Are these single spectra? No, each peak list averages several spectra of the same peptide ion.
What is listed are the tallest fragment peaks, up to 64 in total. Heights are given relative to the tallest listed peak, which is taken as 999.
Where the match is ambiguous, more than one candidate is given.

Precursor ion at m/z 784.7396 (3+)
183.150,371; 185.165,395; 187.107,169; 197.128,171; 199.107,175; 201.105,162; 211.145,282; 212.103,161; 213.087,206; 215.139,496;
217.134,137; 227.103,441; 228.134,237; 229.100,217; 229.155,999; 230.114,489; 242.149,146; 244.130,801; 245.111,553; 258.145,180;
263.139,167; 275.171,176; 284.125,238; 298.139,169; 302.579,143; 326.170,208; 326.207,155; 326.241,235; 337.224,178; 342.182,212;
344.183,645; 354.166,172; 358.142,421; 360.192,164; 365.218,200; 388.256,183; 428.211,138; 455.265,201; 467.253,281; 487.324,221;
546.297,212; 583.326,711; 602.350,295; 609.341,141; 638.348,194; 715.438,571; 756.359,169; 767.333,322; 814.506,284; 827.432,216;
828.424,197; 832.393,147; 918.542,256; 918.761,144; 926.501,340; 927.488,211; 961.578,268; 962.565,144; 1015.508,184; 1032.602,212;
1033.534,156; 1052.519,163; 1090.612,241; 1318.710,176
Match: VILVN[Deamidated]DDYTPMEFVIDVLQK (0.99)
Modifications: deamidation on N5
Theoretical neutral mass: 2351.1971 Da
Intensity explained: 21%
Bond coverage: 10 of 19
Species: Escherichia coli
Marked peaks:
y6: 715.438
a2: 185.165
y5: 602.350
y7: 814.506
y8: 961.578
y9: 1090.612
b3: 326.241
y4: 487.324
b6-NH3: 638.348
y3: 388.256
y2-NH3: 258.145
y2: 275.171
y11: 1318.710
y8 13C: 962.565

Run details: Organism(s): Escherichia coli. The experiment used HCD for fragmentation.